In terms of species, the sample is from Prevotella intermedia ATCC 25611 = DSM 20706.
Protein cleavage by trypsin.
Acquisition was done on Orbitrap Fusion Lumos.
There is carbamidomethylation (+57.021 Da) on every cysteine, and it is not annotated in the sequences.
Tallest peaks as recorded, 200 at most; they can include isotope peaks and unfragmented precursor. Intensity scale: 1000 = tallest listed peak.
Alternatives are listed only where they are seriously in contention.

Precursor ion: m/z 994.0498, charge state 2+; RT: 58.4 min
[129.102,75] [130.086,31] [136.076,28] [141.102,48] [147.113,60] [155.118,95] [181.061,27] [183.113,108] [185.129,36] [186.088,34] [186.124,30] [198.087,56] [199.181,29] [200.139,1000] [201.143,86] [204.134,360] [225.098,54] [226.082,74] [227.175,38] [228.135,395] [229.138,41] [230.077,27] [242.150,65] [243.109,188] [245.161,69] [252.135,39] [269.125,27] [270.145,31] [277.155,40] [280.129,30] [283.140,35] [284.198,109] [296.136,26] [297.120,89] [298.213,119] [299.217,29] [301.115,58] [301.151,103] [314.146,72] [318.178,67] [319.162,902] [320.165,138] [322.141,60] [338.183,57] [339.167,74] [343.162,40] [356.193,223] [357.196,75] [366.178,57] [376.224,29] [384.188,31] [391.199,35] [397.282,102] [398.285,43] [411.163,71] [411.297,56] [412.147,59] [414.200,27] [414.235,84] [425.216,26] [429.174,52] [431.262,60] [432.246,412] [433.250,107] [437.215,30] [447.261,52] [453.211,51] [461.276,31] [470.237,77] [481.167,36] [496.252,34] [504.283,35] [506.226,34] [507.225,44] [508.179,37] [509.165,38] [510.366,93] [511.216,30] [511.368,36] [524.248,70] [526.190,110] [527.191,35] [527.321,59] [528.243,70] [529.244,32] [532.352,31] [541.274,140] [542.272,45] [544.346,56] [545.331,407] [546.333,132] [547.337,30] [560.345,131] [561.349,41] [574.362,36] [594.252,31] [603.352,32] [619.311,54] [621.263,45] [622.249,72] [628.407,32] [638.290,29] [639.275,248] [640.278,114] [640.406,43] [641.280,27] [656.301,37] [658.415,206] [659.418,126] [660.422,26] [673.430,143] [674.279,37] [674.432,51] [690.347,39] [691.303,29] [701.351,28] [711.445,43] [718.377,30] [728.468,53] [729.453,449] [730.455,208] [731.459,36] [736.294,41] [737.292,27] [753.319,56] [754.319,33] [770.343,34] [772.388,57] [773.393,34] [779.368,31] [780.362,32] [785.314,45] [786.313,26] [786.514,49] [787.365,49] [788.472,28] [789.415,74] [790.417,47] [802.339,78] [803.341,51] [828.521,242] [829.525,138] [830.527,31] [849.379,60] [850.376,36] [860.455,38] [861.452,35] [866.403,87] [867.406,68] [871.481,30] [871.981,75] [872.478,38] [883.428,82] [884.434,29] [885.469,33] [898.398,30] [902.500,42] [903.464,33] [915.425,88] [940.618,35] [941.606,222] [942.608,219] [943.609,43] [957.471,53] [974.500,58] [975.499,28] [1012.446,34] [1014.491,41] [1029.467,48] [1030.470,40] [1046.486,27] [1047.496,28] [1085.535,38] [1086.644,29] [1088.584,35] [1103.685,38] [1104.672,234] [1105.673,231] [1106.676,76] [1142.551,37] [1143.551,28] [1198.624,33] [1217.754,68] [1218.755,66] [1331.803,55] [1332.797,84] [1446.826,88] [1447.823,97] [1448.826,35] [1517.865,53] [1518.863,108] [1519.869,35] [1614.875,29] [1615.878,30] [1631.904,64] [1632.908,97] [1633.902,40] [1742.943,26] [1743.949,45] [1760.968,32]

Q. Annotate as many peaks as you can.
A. 147.113 [y1] | 204.134 [y2] | 319.162 [y3] | 432.246 [y4] | 545.331 [y5] | 658.415 [y6] | 729.453 [y7] | 828.521 [y8] | 941.606 [y9] | 1104.672 [y10] | 1217.754 [y11] | 1331.803 [y12] | 1446.826 [y13] | 1517.865 [y14] | 1631.904 [y15] | 228.135 [b2] | 356.193 [b3] | 470.237 [b4] | 541.274 [b5] | 656.301 [b6] | 770.343 [b7] | 883.428 [b8] | 1046.486 [b9] | 129.102 [y1-H2O] | 130.086 [y1-NH3] | 186.124 [y2-H2O] | 301.151 [y3-H2O] | 414.235 [y4-H2O] | 1614.875 [y15-NH3] | 1742.943 [y16-NH3] | 871.481 [y16-H2O 2+] | 338.183 [b3-H2O] | 339.167 [b3-NH3] | 453.211 [b4-NH3] | 524.248 [b5-NH3] | 638.290 [b6-H2O] | 639.275 [b6-NH3] | 753.319 [b7-NH3] | 866.403 [b8-NH3] | 1029.467 [b9-NH3] | 1142.551 [b10-NH3] | 200.139 [a2] | 185.129 [AL internal] | 186.088 [NA internal] | 199.181 [LL-CO internal] | 227.175 [LL internal] | 230.077 [DN internal] | 242.150 [IQ internal] | 243.109 [QN internal] | 277.155 [LY internal] | 284.198 [LVA internal] | 298.213 [ALL internal] | 301.115 [NAD internal] | 314.146 [QNA internal] | 343.162 [DNL internal] | 376.224 [YLV internal] | 391.199 [NLY internal] | 397.282 [LVAL internal] | 411.297 [ALLI internal] | 414.200 [ADNL internal] | 429.174 [QNAD internal] | 447.261 [YLVA internal] | 504.283 [NLYL internal] | 506.226 [DNLY internal] | 136.076 [immonium Y] | 201.143 [a2 M+1] | 229.138 [b2 M+1] | 299.217 [ALL internal M+1] | 320.165 [y3 M+1] | 357.196 [b3 M+1] | 398.285 [LVAL internal M+1] | 433.250 [y4 M+1] | 542.272 [b5 M+1] | 546.333 [y5 M+1] | 547.337 [y5 M+2] | 640.278 [b6-NH3 M+1] | 641.280 [b6-NH3 M+2] | 659.418 [y6 M+1] | 660.422 [y6 M+2] | 730.455 [y7 M+1] | 731.459 [y7 M+2] | 754.319 [b7-NH3 M+1] | 829.525 [y8 M+1] | 830.527 [y8 M+2] | 867.406 [b8-NH3 M+1] | 884.434 [b8 M+1] | 942.608 [y9 M+1] | 943.609 [y9 M+2] | 1030.470 [b9-NH3 M+1] | 1047.496 [b9 M+1] | 1105.673 [y10 M+1] | 1106.676 [y10 M+2] | 1143.551 [b10-NH3 M+1] | 1218.755 [y11 M+1] | 1332.797 [y12 M+1] | 1447.823 [y13 M+1] | 1448.826 [y13 M+2] | 1615.878 [y15-NH3 M+1] | 1632.908 [y15 M+1] | 1633.902 [y15 M+2] | 1743.949 [y16-NH3 M+1]

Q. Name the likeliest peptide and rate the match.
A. NIQNADNLYLVALLIN(+0.98)GK
Confidence: 99%
Other contenders: none

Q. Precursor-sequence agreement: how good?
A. The mass error is +3.2 ppm, as the calculated m/z is 994.0466.